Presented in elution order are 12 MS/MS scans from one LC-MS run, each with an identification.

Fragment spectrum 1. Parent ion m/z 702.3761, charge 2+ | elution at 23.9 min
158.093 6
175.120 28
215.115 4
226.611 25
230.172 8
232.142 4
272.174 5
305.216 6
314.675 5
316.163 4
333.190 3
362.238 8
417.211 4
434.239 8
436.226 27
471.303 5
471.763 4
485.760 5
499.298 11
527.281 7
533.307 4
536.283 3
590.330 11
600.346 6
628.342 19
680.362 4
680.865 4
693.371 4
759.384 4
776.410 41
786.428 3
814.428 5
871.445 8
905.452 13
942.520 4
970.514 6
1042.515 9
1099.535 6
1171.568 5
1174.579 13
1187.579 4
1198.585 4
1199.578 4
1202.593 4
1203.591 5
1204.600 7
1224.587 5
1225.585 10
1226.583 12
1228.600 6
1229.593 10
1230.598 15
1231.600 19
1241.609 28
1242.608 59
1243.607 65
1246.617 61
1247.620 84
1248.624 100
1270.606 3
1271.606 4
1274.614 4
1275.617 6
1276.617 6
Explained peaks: 175.120: y1; 232.142: y2; 333.190: y3; 434.239: y4; 533.307: y5; 590.330: y6; 776.410: y7; 905.452: y8; 1042.515: y9; 362.238: b1; 499.298: b2; 628.342: b3; 814.428: b4; 871.445: b5; 436.226: b5²⁺; 970.514: b6; 485.760: b6²⁺; 536.283: b7²⁺; 158.093: y1-NH3; 215.115: y2-NH3; 316.163: y3-NH3; 417.211: y4-NH3; 759.384: y7-NH3; 527.281: b7-H2O²⁺; 471.303: a2; 600.346: a3; 786.428: a4; 942.520: a6; 693.371: prec-H2O²⁺; 305.216: whole tag
Ranking:
- [+304.2071]-GHEWGVTTGR | high, 99%

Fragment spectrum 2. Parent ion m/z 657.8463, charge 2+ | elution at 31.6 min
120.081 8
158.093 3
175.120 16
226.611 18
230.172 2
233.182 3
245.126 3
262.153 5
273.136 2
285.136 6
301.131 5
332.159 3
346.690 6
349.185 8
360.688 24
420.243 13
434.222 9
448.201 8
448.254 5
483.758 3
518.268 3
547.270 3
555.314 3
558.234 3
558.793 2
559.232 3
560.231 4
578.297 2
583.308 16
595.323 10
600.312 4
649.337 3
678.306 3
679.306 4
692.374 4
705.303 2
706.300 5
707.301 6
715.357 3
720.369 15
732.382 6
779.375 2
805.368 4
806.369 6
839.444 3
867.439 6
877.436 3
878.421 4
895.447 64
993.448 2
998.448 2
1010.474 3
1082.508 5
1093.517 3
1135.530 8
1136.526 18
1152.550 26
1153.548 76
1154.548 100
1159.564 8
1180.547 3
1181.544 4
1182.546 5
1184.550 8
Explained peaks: 175.120: y1; 262.153: y2; 349.185: y3; 448.254: y4; 595.323: y5; 732.382: y6; 895.447: y7; 420.243: b1; 583.308: b2; 720.369: b3; 867.439: b4; 434.222: b4²⁺; 483.758: b5²⁺; 158.093: y1-NH3; 245.126: y2-NH3; 332.159: y3-NH3; 578.297: y5-NH3; 715.357: y6-NH3; 877.436: y7-H2O; 878.421: y7-NH3; 518.268: b6-H2O²⁺; 555.314: a2; 692.374: a3; 839.444: a4; 649.337: prec-NH3²⁺; 448.201: int. YHF; 547.270: int. YHFV; 120.081: immonium F
Ranking:
- [+304.2071]-DYHFVSSR | high, 99%

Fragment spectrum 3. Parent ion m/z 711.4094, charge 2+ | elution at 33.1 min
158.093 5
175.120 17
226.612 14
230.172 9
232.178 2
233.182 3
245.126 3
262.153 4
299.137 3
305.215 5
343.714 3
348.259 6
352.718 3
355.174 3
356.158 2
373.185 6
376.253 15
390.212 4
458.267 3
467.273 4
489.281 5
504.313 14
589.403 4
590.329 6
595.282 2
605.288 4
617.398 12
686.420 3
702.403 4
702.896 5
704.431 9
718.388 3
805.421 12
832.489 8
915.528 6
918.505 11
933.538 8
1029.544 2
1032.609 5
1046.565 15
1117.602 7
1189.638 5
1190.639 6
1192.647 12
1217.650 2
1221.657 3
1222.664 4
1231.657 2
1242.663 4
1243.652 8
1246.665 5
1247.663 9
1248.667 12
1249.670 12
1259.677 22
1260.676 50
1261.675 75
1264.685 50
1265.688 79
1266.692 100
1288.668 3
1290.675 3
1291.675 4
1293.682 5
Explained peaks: 175.120: y1; 262.153: y2; 390.212: y3; 489.281: y4; 590.329: y5; 718.388: y6; 805.421: y7; 918.505: y8; 1046.565: y9; 376.253: b1; 504.313: b2; 617.398: b3; 704.431: b4; 832.489: b5; 933.538: b6; 1032.609: b7; 158.093: y1-NH3; 245.126: y2-NH3; 373.185: y3-NH3; 1029.544: y9-NH3; 686.420: b4-H2O; 915.528: b6-H2O; 348.259: a1; 589.403: a3; 702.403: prec-H2O²⁺; 702.896: prec-NH3²⁺; 305.215: whole tag
Ranking:
- [+304.2071]-AQLSQTVQSR | high, 99%

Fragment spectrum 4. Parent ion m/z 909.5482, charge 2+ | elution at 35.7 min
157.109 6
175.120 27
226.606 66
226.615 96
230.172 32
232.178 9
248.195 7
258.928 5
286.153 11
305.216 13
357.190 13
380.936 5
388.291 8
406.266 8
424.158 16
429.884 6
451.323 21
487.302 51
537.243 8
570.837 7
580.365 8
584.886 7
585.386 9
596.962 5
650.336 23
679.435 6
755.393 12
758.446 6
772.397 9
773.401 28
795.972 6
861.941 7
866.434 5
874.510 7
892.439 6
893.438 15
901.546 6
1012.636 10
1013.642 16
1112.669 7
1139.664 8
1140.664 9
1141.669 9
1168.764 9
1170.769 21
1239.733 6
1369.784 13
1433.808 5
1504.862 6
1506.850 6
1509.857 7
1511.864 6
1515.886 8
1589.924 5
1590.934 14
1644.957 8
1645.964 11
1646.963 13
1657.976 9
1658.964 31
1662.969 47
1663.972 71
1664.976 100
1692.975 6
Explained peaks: 451.323: y1; 580.365: y2; 679.435: y3; 1168.764: y5; 584.886: y5²⁺; 406.266: b1; 650.336: b3; 1139.664: b5; 305.216: whole tag; 585.386: y5²⁺ isotope; 1140.664: b5 isotope; 1141.669: b5 2nd isotope
Ranking:
- [+304.2071]-TEDGK[+304.2071]VEK[+304.2071] | fairly high, 90%

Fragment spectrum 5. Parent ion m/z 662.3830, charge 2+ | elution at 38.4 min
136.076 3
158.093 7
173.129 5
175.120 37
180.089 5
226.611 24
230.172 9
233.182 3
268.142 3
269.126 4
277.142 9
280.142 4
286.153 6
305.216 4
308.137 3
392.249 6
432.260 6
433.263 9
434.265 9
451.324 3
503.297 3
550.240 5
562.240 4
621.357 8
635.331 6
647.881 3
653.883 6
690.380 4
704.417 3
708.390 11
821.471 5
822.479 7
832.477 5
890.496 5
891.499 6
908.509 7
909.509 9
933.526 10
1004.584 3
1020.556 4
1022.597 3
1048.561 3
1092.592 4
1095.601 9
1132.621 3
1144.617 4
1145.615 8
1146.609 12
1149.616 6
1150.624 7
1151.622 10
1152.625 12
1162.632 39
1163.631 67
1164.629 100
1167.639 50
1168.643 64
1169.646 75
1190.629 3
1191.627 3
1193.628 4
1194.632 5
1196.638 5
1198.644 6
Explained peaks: 175.120: y1; 503.297: y4; 392.249: b1; 621.357: b3; 708.390: b4; 821.471: b5; 908.509: b6; 158.093: y1-NH3; 286.153: y2-NH3; 690.380: b4-H2O; 890.496: b6-H2O; 1132.621: b8-NH3; 305.216: whole tag
Ranking:
- [+304.2071]-STQSLSLQR | fairly high, 90%

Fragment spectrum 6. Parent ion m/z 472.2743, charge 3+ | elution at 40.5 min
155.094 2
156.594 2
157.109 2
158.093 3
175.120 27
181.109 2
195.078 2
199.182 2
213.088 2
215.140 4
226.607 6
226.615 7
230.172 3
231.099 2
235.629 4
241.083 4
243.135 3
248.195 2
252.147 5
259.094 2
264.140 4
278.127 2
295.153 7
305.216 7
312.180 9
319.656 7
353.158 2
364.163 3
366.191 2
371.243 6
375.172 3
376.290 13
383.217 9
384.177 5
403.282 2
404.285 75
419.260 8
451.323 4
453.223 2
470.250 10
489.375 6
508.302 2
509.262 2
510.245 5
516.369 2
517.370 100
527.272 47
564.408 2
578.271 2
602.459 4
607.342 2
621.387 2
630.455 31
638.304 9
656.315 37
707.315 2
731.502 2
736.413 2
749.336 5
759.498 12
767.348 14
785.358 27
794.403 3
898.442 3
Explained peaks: 175.120: y1; 312.180: y2; 156.594: y2²⁺; 383.217: y3; 470.250: y4; 235.629: y4²⁺; 527.272: y5; 264.140: y5²⁺; 656.315: y6; 785.358: y7; 898.442: y8; 404.285: b1; 517.370: b2; 630.455: b3; 759.498: b4; 157.109: y1-H2O; 158.093: y1-NH3; 295.153: y2-NH3; 366.191: y3-NH3; 453.223: y4-NH3; 509.262: y5-H2O; 510.245: y5-NH3; 638.304: y6-H2O; 319.656: y6-H2O²⁺; 767.348: y7-H2O; 384.177: y7-H2O²⁺; 376.290: a1; 489.375: a2; 602.459: a3; 731.502: a4; 215.140: int. LE-CO; 231.099: int. EE-CO; 241.083: int. EE-H2O; 243.135: int. LE; 259.094: int. EE; 353.158: int. GSAH; 305.216: whole tag
Ranking:
- [+304.2071]-VLLEEGSAHR | high, 99%

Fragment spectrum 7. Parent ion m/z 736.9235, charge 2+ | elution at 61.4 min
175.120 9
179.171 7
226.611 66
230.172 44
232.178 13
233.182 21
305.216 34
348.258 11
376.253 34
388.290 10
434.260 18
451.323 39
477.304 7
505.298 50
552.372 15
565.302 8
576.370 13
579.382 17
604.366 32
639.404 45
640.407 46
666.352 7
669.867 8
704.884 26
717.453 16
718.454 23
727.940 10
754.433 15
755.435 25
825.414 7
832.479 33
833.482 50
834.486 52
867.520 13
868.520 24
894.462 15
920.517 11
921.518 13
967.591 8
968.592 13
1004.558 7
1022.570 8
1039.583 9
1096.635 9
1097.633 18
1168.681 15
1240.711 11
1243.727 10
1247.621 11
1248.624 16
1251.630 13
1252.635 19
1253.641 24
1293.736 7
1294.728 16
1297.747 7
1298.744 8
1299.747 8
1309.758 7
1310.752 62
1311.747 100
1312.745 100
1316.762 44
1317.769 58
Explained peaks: 451.323: y1; 579.382: y2; 1039.583: y6; 434.260: b1; 565.302: b2; 666.352: b3; 894.462: b5; 305.216: whole tag
Ranking:
- [+304.2071]-EMTLDQK[+304.2071] | fairly high, 90%
Apparently also in the isolation window: [+304.2071]-AEVLDSTK[+304.2071] (2+, m/z 735.94): 505.298: b2; 552.372: y2; 604.366: b3; 639.404: y3; 717.453: b4; 754.433: y4; 832.479: b5; 867.520: y5

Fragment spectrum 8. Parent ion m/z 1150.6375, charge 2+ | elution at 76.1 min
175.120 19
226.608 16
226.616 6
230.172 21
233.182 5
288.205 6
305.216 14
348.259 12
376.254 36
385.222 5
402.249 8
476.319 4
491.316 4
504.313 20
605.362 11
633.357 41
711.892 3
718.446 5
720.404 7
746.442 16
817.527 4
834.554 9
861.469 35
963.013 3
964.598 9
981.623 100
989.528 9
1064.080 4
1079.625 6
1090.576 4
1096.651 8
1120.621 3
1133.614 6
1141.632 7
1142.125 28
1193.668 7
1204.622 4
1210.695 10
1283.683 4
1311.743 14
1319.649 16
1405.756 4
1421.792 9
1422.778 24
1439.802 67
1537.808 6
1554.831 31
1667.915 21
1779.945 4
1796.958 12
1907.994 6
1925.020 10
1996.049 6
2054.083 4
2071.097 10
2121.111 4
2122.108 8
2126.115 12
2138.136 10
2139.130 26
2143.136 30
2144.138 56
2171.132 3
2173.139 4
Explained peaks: 175.120: y1; 288.205: y2; 402.249: y3; 834.554: y4; 981.623: y5; 1096.651: y6; 1210.695: y7; 1311.743: y8; 1439.802: y9; 720.404: y9²⁺; 1554.831: y10; 1667.915: y11; 1796.958: y12; 1925.020: y13; 963.013: y13²⁺; 376.254: b1; 504.313: b2; 633.357: b3; 746.442: b4; 861.469: b5; 989.528: b6; 1090.576: b7; 1204.622: b8; 1319.649: b9; 385.222: y3-NH3; 817.527: y4-NH3; 964.598: y5-NH3; 1079.625: y6-NH3; 1193.668: y7-NH3; 1421.792: y9-H2O; 1422.778: y9-NH3; 711.892: y9-NH3²⁺; 1537.808: y10-NH3; 1779.945: y12-NH3; 1907.994: y13-NH3; 1996.049: b12-NH3; 348.259: a1; 476.319: a2; 605.362: a3; 718.446: a4; 1141.632: prec-H2O²⁺; 1142.125: prec-NH3²⁺; 305.216: whole tag
Ranking:
- [+304.2071]-AQEIDQTNDFK[+304.2071]NLR | high, 99%

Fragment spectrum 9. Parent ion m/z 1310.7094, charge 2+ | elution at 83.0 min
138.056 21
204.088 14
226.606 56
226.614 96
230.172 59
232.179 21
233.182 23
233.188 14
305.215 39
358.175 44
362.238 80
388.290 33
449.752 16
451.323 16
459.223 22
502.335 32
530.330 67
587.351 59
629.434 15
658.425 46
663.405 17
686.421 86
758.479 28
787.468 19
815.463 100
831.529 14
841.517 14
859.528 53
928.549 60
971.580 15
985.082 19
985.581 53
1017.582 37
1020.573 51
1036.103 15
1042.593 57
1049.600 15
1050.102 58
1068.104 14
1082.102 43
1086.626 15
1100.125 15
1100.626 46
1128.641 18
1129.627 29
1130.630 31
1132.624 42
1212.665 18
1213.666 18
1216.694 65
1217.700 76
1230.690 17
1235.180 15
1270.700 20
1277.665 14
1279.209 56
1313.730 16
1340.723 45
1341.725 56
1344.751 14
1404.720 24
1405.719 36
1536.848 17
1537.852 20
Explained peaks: 358.175: y4; 459.223: y5; 1020.573: y7; 1216.694: y9; 1344.751: y10; 362.238: b1; 530.330: b3; 587.351: b4; 686.421: b5; 815.463: b6; 928.549: b7; 1042.593: b8; 1129.627: b9; 1404.720: b11; 1212.665: b10-CH4SO; 1340.723: b11-CH4SO; 1536.848: b13-CH4SO; 502.335: a3; 658.425: a5; 787.468: a6; 629.434: int. PVK[+304.2071]; 663.405: int. K[+304.2071]ET; 758.479: int. PVK[+304.2071]E; 859.528: int. PVK[+304.2071]ET; 305.215: whole tag; 1130.630: b9 isotope; 1213.666: b10-CH4SO isotope; 1217.700: y9 isotope; 1341.725: b11-CH4SO isotope; 1405.719: b11 isotope; 1537.852: b13-CH4SO isotope
Ranking:
- [+304.2071]-GPAGVELNSM[+15.9949]QPVK[+304.2071]ETPGNA | high, 99%

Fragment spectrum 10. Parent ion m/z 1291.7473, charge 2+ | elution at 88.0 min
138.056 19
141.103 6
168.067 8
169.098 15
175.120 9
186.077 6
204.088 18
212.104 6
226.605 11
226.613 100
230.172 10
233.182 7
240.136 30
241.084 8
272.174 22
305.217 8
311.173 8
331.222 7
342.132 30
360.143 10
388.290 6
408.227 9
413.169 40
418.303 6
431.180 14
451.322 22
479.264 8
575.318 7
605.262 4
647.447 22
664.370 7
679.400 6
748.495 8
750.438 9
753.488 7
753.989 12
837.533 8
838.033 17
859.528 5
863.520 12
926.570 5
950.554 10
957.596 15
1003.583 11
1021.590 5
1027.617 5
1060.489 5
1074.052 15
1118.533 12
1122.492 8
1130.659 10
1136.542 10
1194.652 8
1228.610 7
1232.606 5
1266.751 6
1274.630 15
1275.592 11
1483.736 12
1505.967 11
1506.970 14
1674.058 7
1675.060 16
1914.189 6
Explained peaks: 451.322: y1; 647.447: y3; 748.495: y4; 1505.967: y8; 1674.058: y10; 837.533: y10²⁺; 360.143: b3; 431.180: b4; 241.084: b2-H2O; 342.132: b3-H2O; 413.169: b4-H2O; 240.136: int. APA; 311.173: int. APAA; 408.227: int. PAAPA; 479.264: int. PAAPAA; 859.528: int. PVEK[+304.2071]T; 926.570: int. PAPVEK[+304.2071]; 305.217: whole tag; 1506.970: y8 isotope
Ranking:
- [+42.0106]-SETAPAAPAAPAPVEK[+304.2071]TPVK[+304.2071] | fairly high, 90%

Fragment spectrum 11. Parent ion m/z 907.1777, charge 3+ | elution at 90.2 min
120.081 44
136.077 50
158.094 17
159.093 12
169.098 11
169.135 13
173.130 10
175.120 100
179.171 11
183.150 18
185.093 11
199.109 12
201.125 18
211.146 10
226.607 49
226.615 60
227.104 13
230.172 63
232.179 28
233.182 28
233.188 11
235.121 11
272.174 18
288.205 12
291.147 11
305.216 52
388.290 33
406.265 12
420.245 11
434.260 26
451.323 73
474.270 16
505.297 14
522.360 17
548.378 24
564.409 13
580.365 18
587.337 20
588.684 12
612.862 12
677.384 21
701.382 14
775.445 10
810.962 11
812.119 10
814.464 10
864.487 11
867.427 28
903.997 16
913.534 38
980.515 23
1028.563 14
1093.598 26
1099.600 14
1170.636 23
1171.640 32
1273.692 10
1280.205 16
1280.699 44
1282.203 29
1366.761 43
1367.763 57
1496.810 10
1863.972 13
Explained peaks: 175.120: y1; 288.205: y2; 587.337: y5; 701.382: y6; 814.464: y7; 913.534: y8; 1028.563: y9; 1099.600: y10; 1170.636: y11; 1366.761: y13; 434.260: b1; 505.297: b2; 612.862: b6²⁺; 677.384: b7²⁺; 775.445: b9²⁺; 810.962: b10²⁺; 903.997: b12²⁺; 158.094: y1-NH3; 406.265: a1; 305.216: whole tag; 1171.640: y11 isotope; 1367.763: y13 isotope
Ranking:
- [+304.2071]-EAGTK[+304.2071]EEPVAADVINPMALR | high, 99%

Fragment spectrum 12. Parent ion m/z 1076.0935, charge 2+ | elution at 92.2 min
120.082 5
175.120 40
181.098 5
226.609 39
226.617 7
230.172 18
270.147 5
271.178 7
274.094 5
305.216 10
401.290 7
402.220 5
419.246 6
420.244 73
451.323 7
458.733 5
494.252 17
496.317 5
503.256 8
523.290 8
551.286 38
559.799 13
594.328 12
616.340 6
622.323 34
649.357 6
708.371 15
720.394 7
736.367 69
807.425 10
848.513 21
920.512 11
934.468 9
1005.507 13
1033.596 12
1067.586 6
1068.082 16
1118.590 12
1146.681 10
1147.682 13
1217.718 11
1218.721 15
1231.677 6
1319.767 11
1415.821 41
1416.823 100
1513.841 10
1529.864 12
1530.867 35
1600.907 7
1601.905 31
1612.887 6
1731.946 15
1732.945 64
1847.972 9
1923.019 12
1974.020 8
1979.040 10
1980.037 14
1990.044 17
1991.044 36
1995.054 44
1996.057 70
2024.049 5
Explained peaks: 175.120: y1; 419.246: y3; 649.357: y5; 720.394: y6; 807.425: y7; 920.512: y8; 1033.596: y9; 1146.681: y10; 1217.718: y11; 1415.821: y13; 1529.864: y14; 1600.907: y15; 1731.946: y16; 420.244: b1; 551.286: b2; 622.323: b3; 736.367: b4; 934.468: b6; 1005.507: b7; 1118.590: b8; 1231.677: b9; 1601.905: b13; 1732.945: b14; 271.178: y2-NH3; 402.220: y3-NH3; 523.290: a2; 594.328: a3; 708.371: a4; 1067.586: prec-NH3²⁺; 270.147: int. PTA; 496.317: int. PTALL; 305.216: whole tag; 1147.682: y10 isotope; 1218.721: y11 isotope
Ranking:
- [+304.2071]-DMANPTALLLSAVMMLR | high, 99%

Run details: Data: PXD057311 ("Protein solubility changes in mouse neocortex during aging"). The material is from Mus musculus. Neocortex tissue fractions run on short gels, in-gel trypsin digestion, TMT 18-plex labelling, pooling, basic pH reverse phase fractionation, nano C18 LC-MS/MS (90 min gradient) in data-dependent HCD mode on an Orbitrap. Sample details: run type: fraction series; material: neocortex; fraction: basic pH fraction 64. Digested with trypsin. Note that the data were acquired on Orbitrap Exploris 480 with HCD fragmentation.